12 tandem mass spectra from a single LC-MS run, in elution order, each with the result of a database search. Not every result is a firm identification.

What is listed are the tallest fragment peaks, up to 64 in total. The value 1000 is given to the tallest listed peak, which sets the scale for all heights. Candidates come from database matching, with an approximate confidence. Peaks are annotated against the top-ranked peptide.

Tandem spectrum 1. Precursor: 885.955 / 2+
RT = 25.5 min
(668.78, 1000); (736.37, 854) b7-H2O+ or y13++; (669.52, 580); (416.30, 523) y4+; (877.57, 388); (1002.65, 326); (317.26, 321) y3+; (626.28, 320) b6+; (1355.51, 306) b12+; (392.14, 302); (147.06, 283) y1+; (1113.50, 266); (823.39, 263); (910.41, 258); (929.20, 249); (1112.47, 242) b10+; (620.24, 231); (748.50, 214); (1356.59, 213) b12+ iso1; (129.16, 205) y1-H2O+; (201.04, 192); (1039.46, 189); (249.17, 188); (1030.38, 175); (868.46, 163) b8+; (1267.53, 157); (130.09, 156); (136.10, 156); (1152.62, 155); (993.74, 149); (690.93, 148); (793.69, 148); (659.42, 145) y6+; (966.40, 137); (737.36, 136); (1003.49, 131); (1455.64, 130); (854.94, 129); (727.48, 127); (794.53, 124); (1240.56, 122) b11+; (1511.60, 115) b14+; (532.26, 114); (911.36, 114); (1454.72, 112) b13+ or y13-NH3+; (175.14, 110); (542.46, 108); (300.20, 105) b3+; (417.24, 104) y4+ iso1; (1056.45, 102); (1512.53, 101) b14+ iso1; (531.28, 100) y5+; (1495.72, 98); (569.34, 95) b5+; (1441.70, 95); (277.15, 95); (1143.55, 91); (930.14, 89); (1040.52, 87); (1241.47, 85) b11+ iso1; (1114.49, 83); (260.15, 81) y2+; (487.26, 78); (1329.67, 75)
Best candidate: LADLRGQNEDQN(deam)VGIK (good, 95%)
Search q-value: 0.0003

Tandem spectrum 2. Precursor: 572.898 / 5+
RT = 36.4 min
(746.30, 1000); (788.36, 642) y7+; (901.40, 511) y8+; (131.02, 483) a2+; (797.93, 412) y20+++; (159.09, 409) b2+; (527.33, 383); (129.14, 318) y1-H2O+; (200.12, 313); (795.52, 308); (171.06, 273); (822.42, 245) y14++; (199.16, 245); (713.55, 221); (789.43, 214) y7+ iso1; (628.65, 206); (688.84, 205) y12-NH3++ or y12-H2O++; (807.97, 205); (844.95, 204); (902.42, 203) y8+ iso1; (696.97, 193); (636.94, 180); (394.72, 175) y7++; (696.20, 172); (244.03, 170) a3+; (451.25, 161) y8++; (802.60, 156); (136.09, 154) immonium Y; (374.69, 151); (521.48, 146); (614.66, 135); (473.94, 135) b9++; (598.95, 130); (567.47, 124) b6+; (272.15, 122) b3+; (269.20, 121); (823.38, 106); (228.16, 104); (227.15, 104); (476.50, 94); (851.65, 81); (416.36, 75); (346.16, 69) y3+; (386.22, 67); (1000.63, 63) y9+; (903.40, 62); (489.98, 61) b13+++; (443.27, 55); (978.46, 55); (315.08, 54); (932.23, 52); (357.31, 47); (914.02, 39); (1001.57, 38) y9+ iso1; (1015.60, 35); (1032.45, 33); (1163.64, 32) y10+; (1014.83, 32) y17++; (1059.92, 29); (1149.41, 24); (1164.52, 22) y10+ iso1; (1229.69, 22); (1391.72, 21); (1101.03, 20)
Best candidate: SALPTPHEIRN(deam)HLDDYVIGQEQAKK (good, 85%)

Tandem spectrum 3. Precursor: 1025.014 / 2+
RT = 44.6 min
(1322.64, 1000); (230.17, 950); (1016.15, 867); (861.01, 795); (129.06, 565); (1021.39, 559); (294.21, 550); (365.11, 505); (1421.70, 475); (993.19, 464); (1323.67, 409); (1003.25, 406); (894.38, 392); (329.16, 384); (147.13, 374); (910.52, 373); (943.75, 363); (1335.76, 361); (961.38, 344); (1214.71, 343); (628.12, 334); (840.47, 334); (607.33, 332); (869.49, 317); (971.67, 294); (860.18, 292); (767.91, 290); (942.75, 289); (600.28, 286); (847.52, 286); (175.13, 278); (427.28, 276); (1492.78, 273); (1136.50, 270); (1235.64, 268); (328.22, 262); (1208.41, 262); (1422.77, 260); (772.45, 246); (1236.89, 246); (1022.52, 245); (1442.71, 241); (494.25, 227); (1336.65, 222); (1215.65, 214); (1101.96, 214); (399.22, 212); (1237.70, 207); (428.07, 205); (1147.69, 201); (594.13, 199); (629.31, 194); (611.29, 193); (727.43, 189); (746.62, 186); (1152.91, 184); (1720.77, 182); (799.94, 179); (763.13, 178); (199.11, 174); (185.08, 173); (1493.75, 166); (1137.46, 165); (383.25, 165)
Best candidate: no peptide assigned

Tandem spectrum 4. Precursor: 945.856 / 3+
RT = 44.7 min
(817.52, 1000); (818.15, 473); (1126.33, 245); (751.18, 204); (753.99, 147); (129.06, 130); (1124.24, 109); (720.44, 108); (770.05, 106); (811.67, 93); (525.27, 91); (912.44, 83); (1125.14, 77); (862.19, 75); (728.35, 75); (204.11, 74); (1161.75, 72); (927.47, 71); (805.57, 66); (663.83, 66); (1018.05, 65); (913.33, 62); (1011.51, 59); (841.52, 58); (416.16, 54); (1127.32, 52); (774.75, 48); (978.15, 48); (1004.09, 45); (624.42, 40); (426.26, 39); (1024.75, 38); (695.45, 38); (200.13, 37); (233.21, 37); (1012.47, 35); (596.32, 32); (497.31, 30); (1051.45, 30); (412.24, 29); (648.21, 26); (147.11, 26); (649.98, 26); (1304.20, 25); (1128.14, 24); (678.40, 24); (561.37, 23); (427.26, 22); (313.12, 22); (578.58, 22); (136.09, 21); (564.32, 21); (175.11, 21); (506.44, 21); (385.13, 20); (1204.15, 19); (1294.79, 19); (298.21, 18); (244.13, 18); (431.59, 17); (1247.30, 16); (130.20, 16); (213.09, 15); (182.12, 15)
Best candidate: no reliable match

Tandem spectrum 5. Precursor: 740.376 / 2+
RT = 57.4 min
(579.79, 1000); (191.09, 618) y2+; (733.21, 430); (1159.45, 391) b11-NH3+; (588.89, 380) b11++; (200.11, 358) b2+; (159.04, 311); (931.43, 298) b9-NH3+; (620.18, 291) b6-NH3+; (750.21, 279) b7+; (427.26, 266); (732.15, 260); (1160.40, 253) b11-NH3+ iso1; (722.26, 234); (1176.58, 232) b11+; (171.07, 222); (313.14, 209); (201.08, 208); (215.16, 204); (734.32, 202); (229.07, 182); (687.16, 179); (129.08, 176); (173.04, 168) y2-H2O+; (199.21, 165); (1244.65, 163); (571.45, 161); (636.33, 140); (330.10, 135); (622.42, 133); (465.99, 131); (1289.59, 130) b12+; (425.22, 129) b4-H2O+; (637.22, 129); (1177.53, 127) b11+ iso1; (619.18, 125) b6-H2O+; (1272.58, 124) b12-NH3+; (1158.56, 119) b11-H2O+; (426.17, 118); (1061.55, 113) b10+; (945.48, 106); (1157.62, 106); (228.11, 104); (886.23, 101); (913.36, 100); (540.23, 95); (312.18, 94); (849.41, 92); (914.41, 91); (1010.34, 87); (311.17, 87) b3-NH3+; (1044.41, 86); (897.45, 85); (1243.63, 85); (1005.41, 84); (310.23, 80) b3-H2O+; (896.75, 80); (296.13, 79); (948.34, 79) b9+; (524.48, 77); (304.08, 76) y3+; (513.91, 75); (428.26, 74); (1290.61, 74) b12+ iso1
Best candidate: QAQDGHLPTLDLTA (firm, 99%)
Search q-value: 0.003

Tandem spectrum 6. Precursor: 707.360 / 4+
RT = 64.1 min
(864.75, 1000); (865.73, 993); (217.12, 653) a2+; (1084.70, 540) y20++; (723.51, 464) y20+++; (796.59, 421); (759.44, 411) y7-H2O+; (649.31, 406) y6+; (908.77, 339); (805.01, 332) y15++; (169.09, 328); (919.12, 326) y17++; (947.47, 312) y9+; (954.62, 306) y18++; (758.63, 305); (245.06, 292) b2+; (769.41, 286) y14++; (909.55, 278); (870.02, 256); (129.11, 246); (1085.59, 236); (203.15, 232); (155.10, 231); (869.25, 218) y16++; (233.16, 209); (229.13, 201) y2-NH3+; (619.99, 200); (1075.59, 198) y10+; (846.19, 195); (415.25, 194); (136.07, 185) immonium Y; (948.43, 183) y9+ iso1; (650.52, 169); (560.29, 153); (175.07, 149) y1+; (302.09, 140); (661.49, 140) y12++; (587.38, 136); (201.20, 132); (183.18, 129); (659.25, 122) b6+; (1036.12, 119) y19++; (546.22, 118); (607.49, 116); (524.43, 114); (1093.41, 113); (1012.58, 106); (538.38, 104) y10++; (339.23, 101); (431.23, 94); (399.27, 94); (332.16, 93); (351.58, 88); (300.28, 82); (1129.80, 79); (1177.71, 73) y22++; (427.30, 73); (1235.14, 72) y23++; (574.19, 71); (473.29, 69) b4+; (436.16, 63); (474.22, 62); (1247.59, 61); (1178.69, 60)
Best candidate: IMLDGEPYAVEASEFVKP(ox)GKGQAFAR (fair, 70%)

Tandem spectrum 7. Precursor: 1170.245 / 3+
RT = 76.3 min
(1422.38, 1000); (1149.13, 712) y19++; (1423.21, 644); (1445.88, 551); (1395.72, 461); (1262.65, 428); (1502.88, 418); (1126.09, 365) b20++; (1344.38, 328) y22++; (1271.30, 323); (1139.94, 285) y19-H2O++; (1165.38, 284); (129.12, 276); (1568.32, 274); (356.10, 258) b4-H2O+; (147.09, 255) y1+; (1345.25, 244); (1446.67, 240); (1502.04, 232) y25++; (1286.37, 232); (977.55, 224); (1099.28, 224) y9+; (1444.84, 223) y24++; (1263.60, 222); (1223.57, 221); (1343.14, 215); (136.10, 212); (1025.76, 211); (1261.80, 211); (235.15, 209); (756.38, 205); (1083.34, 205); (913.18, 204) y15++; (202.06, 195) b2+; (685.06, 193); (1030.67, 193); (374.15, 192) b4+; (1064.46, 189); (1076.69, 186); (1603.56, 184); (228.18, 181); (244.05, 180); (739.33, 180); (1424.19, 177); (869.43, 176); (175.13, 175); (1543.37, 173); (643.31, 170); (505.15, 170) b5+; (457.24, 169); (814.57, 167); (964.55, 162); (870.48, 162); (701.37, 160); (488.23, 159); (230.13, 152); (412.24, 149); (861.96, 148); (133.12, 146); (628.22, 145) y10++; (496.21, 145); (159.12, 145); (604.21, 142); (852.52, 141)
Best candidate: NSTAMLTTFNEVNMKPIMDLRKQYGEAFEK picked at isotope +2 (tentative, 50%); alternatively NSTAMLTTFN(deam)EVNMKPIMDLRKQYGEAFEK picked at isotope +1 (speculative, 20%); alternatively NSTAMLTTFNEVN(deam)MKPIMDLRKQYGEAFEK picked at isotope +1 (speculative, 10%); alternatively NSTAMLTTFNEVNMKPIMDLRKQ(deam)YGEAFEK picked at isotope +1 (speculative, 10%)
Deamidation and a 13C precursor both add about 1 Da.

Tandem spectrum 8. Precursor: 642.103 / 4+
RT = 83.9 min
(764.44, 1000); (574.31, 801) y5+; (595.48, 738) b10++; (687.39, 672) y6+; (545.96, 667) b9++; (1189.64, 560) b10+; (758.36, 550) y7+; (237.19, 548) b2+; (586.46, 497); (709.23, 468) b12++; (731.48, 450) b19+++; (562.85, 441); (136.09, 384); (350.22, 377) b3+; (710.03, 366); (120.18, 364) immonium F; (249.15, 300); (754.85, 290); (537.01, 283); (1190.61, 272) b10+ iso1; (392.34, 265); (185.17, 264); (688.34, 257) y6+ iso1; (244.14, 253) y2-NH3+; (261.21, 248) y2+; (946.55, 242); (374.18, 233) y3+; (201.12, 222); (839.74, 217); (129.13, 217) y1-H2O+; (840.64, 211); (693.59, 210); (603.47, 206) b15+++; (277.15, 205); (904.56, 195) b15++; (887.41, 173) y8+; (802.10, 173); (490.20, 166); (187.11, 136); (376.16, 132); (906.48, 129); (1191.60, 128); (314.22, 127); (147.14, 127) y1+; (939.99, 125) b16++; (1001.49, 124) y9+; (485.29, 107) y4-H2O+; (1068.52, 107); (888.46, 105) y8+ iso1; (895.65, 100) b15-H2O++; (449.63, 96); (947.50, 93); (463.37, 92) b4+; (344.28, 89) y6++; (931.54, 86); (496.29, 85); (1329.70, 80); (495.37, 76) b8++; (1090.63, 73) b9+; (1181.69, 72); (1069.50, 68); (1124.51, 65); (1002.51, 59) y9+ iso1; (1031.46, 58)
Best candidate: VHIINLEK(ac)TVPMFNEALAELNK (tentative, 55%)

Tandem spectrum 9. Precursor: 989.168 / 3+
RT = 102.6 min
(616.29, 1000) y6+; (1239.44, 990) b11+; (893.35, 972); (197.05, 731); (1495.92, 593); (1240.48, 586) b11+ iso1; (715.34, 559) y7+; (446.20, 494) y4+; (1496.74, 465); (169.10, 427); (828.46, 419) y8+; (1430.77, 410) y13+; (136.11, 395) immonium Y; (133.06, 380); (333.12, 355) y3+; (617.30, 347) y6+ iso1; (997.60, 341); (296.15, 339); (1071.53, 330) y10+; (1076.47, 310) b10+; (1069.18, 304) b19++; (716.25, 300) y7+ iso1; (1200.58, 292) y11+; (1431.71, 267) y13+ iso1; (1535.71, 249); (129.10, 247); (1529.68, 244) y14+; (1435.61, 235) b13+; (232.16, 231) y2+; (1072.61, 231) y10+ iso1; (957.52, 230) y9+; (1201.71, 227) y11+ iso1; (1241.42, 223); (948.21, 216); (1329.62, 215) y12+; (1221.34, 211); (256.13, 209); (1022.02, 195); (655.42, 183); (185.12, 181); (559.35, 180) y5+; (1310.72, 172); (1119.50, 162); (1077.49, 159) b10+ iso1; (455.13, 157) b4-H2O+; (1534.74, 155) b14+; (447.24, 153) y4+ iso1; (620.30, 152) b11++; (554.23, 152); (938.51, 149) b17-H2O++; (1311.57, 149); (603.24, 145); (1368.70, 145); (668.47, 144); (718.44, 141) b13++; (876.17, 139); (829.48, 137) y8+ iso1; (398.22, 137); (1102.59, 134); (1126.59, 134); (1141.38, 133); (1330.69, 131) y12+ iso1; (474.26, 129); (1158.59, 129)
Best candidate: ELTERN(deam)GFAGYPVVTEENELVGIITGR picked at isotope +1 (good, 90%)

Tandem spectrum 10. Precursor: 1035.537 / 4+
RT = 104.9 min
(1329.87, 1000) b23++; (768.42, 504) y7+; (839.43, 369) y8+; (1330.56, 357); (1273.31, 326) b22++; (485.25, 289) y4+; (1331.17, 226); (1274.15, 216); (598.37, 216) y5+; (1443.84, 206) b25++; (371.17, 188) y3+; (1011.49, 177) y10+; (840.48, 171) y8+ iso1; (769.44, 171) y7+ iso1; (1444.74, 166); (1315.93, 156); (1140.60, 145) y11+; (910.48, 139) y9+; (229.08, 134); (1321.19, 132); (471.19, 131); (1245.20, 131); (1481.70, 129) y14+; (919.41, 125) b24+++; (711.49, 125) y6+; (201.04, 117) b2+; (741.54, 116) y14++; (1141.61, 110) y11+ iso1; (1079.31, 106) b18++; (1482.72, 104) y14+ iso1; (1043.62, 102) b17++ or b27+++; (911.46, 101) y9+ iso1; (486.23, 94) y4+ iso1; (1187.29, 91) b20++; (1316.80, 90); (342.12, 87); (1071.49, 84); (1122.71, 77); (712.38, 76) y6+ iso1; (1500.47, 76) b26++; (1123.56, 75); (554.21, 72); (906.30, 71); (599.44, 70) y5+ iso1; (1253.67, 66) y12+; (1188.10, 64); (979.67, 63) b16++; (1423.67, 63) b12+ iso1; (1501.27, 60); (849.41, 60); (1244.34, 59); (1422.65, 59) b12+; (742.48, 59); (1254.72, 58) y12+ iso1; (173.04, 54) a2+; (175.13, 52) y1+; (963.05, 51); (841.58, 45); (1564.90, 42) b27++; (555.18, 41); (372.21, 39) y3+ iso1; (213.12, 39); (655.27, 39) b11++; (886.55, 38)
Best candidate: SLADIQQRYPHLPYQFQASEN(deam)GLPMIETAAGLLNPVR (fair, 70%); alternatively SLADIQQRYPHLPYQFQASENGLPMIETAAGLLNPVR picked at isotope +1 (speculative, 10%); alternatively SLADIQ(deam)QRYPHLPYQFQASENGLPMIETAAGLLNPVR (speculative, 5%); alternatively SLADIQQ(deam)RYPHLPYQFQASENGLPMIETAAGLLNPVR (speculative, 5%)

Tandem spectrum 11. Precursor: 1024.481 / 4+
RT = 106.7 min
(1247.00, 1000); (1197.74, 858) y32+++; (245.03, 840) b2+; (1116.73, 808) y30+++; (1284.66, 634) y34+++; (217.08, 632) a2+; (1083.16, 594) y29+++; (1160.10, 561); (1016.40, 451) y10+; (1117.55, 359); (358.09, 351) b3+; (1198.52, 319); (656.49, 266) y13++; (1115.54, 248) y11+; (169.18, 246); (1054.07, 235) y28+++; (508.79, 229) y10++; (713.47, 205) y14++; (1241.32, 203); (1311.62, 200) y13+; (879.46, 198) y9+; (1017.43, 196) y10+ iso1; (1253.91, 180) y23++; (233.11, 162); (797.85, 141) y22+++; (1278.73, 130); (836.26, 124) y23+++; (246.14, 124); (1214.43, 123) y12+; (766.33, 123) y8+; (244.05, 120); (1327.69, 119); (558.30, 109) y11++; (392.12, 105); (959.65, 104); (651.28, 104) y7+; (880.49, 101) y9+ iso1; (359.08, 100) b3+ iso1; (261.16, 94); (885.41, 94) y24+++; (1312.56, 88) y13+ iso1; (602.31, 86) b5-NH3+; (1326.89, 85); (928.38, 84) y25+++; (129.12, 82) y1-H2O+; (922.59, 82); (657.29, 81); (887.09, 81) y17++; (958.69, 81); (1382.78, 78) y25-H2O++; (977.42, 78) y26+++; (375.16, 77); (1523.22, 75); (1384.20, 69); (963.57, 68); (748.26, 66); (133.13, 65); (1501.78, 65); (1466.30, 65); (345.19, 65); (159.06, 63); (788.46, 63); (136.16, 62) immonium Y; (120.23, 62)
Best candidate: IMLFNETSDDFEFN(deam)ADRYLFAENPVVHLDTATSGSK (tentative, 50%); alternatively IMLFN(deam)ETSDDFEFNADRYLFAENPVVHLDTATSGSK (speculative, 15%); alternatively IMLFNETSDDFEFNADRYLFAEN(deam)PVVHLDTATSGSK (speculative, 10%); alternatively IMLFNETSDDFEFNADRYLFAENPVVHLDTATSGSK picked at isotope +1 (speculative, 5%)

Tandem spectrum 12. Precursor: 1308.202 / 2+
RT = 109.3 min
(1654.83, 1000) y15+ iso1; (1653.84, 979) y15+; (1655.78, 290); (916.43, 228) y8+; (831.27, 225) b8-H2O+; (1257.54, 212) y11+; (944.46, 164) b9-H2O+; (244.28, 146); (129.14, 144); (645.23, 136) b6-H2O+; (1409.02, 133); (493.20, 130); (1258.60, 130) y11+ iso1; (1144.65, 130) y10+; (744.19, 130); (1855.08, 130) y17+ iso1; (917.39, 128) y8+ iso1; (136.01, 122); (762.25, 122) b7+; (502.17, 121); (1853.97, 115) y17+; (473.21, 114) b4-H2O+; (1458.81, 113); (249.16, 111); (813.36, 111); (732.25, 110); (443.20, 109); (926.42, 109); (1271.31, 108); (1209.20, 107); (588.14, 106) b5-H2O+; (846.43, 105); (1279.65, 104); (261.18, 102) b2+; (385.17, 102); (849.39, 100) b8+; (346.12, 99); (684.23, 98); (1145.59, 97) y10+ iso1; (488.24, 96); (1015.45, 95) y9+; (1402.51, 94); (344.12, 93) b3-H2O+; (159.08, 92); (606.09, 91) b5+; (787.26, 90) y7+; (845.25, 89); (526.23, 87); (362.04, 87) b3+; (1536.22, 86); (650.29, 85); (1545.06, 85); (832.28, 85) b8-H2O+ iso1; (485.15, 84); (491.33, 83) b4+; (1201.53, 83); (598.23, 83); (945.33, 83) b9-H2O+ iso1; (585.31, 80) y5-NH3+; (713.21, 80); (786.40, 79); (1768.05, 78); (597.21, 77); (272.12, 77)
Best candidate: IFTEDGVSIPVTVIEVEANRVTQV (firm, 99%)
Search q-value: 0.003

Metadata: Protein digestion was performed with trypsin. These are HCD spectra acquired on Orbitrap Fusion. Fragments were measured at unit resolution, so match them within 0.5 m/z.